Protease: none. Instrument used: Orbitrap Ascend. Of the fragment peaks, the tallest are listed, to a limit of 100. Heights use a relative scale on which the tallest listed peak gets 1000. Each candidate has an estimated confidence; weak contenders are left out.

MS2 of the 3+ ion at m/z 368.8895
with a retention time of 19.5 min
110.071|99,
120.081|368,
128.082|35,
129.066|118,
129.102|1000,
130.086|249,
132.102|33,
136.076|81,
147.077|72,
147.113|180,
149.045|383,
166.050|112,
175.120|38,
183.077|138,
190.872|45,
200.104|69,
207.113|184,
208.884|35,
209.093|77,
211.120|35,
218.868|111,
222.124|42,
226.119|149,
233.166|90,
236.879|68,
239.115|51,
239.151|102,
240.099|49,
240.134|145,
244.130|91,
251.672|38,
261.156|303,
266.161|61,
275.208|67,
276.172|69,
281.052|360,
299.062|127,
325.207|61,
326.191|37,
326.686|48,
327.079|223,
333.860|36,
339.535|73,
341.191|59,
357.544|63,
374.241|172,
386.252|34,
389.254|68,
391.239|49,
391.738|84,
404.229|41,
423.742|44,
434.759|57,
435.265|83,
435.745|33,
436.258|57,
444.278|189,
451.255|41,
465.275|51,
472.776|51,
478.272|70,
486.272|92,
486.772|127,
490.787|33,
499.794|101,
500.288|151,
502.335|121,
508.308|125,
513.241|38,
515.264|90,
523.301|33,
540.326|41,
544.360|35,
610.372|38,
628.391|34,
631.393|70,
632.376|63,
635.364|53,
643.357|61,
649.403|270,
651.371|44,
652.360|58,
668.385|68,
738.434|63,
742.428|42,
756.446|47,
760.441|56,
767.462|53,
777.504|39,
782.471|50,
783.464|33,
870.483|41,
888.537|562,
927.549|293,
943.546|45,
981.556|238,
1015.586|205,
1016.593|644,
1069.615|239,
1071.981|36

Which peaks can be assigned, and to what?
imm F at 120.081, y_1-18 at 129.102, y_1-17 at 130.086, y_1 at 147.113, b_2-17 at 183.077, b_2 at 200.104, y_2-17 at 244.130, y_4(2+) at 251.672, y_2 at 261.156, y_5(2+) at 325.207, y_3 at 374.241, y_6(2+) at 389.254, internal QKF at 404.229, y_4 at 502.335, y_5-17 at 632.376, y_5 at 649.403, y_6 at 777.504, y_7-17 at 888.537, y_8-17 at 1016.593

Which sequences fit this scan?
AQQKFKINK
Confidence: almost certain, 99%
Alternatives: none in contention

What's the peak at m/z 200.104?
m/z 200.104, ion b_2, the first 2 residues (AQ), charge 1+.

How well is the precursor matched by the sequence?
The theoretical m/z is 368.8890, which gives an error of +1.4 ppm.

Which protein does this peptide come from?
Histone acetyltransferase type B catalytic subunit (HAT1, O14929), residues 317 to 325.